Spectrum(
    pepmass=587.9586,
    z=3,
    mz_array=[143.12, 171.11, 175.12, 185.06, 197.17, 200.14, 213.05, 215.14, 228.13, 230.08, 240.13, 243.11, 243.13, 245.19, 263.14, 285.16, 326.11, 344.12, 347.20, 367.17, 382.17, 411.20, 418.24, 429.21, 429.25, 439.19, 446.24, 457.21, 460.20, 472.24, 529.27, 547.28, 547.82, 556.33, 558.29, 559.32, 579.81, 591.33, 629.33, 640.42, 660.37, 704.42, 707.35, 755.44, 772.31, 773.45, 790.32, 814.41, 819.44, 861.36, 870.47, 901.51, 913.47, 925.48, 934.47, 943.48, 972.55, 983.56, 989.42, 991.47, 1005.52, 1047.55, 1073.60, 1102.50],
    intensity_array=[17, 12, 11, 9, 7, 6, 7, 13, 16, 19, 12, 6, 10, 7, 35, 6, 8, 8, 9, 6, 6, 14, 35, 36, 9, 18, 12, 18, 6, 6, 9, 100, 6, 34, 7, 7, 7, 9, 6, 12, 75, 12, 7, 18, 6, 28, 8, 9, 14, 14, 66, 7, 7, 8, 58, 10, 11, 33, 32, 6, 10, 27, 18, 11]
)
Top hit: DNDSEKTAQIIEAART [high, 99%]
PTMs: none | Formula: C71H120N22O30 | Mass error: -0.1 ppm | Cleavages seen: 9 of 15 | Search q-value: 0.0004 | From protein: Nucleolar protein 56 (nol-56, Q21276) | Residues: 241-256 | Species: Caenorhabditis elegans | Termini: one end was not made by the enzyme | Order taken from the database: D1-N2, D3-K6, A14-T16
Fragment assignments: 213.05 b2-NH3, 230.08 b2, 347.20 y3, 418.24 y4, 429.25 int(KTAQ), 460.20 int(DSEK), 529.27 y5-H2O, 547.28 y5, 660.37 y6, 755.44 y7-H2O, 772.31 b7-H2O, 773.45 y7, 790.32 b7, 861.36 b8, 901.51 y8, 972.55 y9, 989.42 b9, 1073.60 y10, 1102.50 b10

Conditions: The sample under study is from Caenorhabditis elegans. Peptides were produced with chymotrypsin as the protease.